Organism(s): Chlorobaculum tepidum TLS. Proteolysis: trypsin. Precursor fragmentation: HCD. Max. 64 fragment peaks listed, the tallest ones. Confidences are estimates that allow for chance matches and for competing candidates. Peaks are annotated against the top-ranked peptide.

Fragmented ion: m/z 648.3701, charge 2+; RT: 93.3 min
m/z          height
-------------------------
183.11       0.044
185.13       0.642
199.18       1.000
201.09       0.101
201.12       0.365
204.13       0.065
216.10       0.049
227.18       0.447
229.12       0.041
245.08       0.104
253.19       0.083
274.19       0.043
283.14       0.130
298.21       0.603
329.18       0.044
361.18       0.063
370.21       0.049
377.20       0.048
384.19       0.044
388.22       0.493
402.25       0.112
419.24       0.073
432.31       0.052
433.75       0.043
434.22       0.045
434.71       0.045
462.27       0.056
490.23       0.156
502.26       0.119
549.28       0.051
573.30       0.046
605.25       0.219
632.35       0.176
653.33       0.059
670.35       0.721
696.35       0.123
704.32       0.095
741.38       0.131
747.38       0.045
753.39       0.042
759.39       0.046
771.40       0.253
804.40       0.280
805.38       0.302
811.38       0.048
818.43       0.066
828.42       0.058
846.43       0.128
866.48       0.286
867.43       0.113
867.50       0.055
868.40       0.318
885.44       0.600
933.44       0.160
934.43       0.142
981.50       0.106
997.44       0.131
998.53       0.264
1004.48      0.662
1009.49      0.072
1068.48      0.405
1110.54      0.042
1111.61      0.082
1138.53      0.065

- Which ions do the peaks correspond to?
  185.13 (b2), 204.13 (y2), 216.10 (NT internal), 283.14 (PAN internal), 298.21 (b3), 329.18 (INT internal), 370.21 (y4-H2O), 377.20 (y8-H2O++), 384.19 (NTPA internal), 388.22 (y4), 434.22 (y9-H2O++), 434.71 (y9-NH3++), 502.26 (y5), 573.30 (y6), 653.33 (y7-NH3), 670.35 (y7), 753.39 (y8-H2O), 771.40 (y8), 867.43 (y9-H2O), 885.44 (y9), 981.50 (y10-NH3), 998.53 (y10), 1111.61 (y11)

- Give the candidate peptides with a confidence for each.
  ALLINTPANPSGK (99%)
Probably mixed in: LIAEGDFM(+15.99)GAVR, 2+, precursor 647.83. Ions: 227.18 (b2), 274.19 (y2), 402.25 (y4), 549.28 (y5), 696.35 (y6), 811.38 (y7), 868.40 (y8), 997.44 (y9), 1068.48 (y10)